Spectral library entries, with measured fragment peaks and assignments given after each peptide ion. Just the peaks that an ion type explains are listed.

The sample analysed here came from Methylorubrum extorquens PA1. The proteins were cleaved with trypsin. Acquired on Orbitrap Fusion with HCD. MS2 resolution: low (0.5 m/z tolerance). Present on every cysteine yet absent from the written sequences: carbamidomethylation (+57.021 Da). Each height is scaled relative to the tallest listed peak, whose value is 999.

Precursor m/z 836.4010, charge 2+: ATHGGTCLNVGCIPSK
147.11 118 y1
234.09 132 y2
292.14 64 b3-18
310.07 247 b3
331.19 901 y3
406.13 67 b5-18
424.41 196 b5
444.36 118 y4
497.46 82 a6 or b10-18(2+)
507.49 146 b6-18
525.40 120 b6
661.44 198 y6
685.46 106 b7
750.51 999 y14(2+)
760.31 171 y7
763.55 84 b15(2+)
827.41 273 parent-18(2+)
912.54 165 b9
1147.62 126 y10
1148.55 78 y10+i
1248.72 73 y11
1305.92 72 y12
1341.78 435 b13
1342.69 118 b13+i
1362.73 240 y13
Reliability: firm